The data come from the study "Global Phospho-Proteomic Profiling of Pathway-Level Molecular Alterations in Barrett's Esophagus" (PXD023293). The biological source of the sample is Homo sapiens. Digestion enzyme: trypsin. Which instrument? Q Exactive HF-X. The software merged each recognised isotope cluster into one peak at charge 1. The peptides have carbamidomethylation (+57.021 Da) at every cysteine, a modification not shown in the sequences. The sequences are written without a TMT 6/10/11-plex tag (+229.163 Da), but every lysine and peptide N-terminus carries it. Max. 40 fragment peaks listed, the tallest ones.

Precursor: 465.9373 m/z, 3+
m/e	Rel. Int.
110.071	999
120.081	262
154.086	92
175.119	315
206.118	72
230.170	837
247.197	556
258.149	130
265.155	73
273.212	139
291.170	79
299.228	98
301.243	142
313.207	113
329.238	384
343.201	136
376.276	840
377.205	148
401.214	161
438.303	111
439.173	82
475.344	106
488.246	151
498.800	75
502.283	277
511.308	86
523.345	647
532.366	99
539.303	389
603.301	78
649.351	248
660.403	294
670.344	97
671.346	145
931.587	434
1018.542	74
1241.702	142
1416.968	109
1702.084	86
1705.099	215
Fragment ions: 376.276 -> y_1; 475.344 -> y_2; 532.366 -> y_3; 502.283 -> b_4; 649.351 -> b_5; 120.081 -> Imm-F; 230.170 -> intact tag
Peptide call: GGTGFAGSGVK 99%
Formula: C56[13C]8H104N14[15N]2O18
Calculated mass: 1394.7924 Da
Precursor mass error: -1.6 ppm
Share of listed intensity explained: 28%
Bonds covered: 5 of 10
Protein match: Nitric oxide synthase-interacting protein (NOSIP, Q9Y314)